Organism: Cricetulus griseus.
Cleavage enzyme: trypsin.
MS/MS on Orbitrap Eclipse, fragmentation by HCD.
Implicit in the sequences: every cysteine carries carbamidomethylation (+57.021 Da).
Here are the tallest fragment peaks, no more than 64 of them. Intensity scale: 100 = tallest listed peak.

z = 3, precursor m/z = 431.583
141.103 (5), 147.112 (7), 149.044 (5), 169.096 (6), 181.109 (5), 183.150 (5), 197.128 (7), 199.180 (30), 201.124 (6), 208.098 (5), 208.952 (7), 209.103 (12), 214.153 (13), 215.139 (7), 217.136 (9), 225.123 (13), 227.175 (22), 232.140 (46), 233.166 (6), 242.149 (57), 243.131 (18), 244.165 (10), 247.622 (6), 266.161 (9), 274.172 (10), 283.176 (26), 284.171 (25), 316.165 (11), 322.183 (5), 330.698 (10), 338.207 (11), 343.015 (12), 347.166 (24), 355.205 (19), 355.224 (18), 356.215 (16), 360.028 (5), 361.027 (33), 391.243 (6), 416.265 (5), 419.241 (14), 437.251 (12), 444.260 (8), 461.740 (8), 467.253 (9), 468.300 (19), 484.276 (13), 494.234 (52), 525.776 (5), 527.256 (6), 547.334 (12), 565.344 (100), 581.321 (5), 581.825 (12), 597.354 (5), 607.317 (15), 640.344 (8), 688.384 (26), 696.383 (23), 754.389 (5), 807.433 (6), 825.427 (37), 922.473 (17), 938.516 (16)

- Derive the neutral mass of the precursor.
  The expression (m/z − 1.00728) × 3 evaluates to 1291.727 Da.

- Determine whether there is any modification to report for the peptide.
  No, none to report.

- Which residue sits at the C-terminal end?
  Lysine (K)

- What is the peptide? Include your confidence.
  LQILEMPLAHK (firm)

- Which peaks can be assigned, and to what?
  y1 147.112 | internal-AH-CO 181.109 | internal-IL-CO 199.180 | internal-AH 209.103 | a2 214.153 | internal-LE-CO 215.139 | b2-NH3 225.123 | internal-IL 227.175 | b2 242.149 | internal-LE 243.131 | y2-H2O 266.161 | y5(2+) 283.176 | y2 284.171 | b3-NH3 338.207 | y3 355.205 | internal-ILE 356.215 | internal-PLAH 419.241 | internal-QILE 484.276 | y5 565.344 | y10-H2O(2+) 581.321 | b5 597.354 | y6 696.383 | b7-H2O 807.433 | y7 825.427 | y8 938.516
Likely also present: MLKPAFIFDGR (3+), giving y2 232.140 | y3 347.166 | y4 494.234 | y5 607.317 | b6 688.384 | y6 754.389 | y8 922.473